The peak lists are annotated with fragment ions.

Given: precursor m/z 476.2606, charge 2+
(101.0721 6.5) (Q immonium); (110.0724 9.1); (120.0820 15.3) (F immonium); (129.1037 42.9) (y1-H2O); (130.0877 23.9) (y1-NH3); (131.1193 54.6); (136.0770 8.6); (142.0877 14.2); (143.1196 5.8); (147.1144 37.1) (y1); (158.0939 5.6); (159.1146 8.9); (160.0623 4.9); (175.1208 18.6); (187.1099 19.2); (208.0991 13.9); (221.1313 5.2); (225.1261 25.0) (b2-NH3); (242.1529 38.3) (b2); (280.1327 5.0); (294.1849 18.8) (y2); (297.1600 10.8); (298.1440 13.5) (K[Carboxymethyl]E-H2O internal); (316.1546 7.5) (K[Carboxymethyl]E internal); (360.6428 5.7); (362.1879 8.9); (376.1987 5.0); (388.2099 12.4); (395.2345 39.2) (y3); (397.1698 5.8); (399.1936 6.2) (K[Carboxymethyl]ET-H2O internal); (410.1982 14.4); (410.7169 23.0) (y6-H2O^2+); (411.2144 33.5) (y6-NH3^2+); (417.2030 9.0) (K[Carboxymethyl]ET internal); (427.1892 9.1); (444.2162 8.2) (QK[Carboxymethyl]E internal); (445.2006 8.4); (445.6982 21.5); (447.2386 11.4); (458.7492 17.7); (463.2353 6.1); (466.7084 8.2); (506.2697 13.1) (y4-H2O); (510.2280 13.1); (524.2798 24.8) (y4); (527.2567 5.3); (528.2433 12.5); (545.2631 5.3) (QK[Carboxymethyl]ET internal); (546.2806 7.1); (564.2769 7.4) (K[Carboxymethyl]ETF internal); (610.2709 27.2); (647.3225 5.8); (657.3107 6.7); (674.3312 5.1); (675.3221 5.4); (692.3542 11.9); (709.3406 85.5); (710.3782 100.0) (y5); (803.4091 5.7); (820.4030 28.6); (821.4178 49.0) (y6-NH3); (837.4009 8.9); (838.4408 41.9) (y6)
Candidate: IQK[Carboxymethyl]ETFK (75%)

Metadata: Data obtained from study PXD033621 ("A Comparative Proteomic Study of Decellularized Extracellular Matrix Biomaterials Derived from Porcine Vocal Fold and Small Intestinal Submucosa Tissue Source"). Organism: Sus scrofa. Recorded for this sample: material: small intestinal submucosa; treatment: decellularized (commercial). The peptides result from digestion with trypsin. Instrument for these spectra: Orbitrap Fusion.